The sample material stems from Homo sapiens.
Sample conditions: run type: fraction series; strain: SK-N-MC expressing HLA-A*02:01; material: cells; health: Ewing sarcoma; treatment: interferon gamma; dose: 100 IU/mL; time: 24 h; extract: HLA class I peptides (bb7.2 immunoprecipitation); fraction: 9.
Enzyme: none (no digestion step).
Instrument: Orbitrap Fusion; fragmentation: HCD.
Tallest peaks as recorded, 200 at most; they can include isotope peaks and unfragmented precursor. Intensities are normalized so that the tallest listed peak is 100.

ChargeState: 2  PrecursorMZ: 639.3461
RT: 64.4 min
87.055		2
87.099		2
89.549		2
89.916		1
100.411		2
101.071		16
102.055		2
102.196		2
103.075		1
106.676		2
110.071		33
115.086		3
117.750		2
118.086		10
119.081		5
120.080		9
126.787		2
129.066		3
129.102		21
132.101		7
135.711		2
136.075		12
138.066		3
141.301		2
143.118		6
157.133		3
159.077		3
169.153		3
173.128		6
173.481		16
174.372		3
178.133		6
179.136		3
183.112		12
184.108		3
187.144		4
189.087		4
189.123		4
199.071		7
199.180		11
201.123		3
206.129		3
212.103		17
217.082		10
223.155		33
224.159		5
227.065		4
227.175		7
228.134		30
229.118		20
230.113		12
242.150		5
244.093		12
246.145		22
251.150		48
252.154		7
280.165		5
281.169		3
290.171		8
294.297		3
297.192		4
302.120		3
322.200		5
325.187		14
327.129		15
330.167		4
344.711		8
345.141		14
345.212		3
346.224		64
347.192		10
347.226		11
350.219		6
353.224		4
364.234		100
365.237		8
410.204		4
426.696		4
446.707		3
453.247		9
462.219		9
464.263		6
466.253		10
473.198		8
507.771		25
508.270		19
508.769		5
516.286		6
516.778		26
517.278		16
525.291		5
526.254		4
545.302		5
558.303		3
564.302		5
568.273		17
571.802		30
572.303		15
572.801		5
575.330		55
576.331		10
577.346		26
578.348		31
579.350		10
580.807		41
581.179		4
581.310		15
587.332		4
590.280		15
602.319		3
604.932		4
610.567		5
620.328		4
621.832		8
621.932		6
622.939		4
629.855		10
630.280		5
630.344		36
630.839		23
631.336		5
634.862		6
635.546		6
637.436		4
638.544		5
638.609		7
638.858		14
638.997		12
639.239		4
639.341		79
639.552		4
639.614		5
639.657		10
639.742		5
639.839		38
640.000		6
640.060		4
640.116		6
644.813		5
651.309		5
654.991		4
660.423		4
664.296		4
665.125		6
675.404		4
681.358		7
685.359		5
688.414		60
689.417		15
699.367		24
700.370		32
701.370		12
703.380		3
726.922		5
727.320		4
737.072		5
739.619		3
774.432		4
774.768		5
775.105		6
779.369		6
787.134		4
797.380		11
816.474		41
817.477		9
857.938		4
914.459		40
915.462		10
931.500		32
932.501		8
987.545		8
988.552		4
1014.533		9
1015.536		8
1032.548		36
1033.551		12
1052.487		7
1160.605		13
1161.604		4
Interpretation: HIIPNIQDTQV
P(correct): 99%
Also possible: none
Mods: none; Elemental formula: C56H92N16O18; Calculated mass: 1276.6776 Da; Backbone bonds with an ion: 8 of 10; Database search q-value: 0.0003; Stretches of unproven order: H1-I2, P4-N5
Matched peaks: Imm-N 87.06 | Imm-Q 101.07 | Imm-H 110.07 | y1 118.09 | PN-CO internal 184.11 | DT-CO internal 189.09 | DT-H2O internal 199.07 | II-CO internal 199.18 | PN internal 212.10 | DT internal 217.08 | a2 223.16 | a2 M+1 224.16 | II internal 227.18 | y2-H2O 228.13 | y2-NH3 229.12 | TQ internal 230.11 | IQ internal 242.15 | QD internal 244.09 | y2 246.15 | b2 251.15 | b2 M+1 252.15 | IPN internal 325.19 | QDT-H2O internal 327.13 | y3-NH3 330.17 | b6 2+ 344.71 | QDT internal 345.14 | b6 2+ M+1 345.21 | b3-H2O 346.22 | y3 347.19 | b3-H2O M+1 347.23 | b3 364.23 | b3 M+1 365.24 | PNIQ internal 453.25 | y4 462.22 | b8 2+ 466.25 | QDTQ internal 473.20 | b9-H2O 2+ 507.77 | b9-H2O 2+ M+1 508.27 | b9-H2O 2+ M+2 508.77 | b9 2+ 516.78 | b9 2+ M+1 517.28 | b5-NH3 558.30 | PNIQD internal 568.27 | b10-H2O 2+ 571.80 | b10-H2O 2+ M+1 572.30 | b10-H2O 2+ M+2 572.80 | b5 575.33 | b5 M+1 576.33 | b10 2+ 580.81 | b10 2+ M+1 581.31 | y5 590.28 | prec-H2O 2+ 630.34 | prec 2+ 639.34 | a6 660.42 | b6 688.41 | b6 M+1 689.42 | b7 816.47 | b7 M+1 817.48 | y8 914.46 | y8 M+1 915.46 | b8 931.50 | b8 M+1 932.50 | b9-H2O 1014.53 | b9-H2O M+1 1015.54 | b9 1032.55 | b9 M+1 1033.55 | b10 1160.61 | b10 M+1 1161.60
Further peaks fit a co-eluting peptide: HLVNLPPSQTGL (2+, m/z 638.36): y1 132.10 | y2 189.12 | y3 290.17 | b3 350.22 | b4 464.26 | b5 577.35 | y6 602.32 | y7 699.37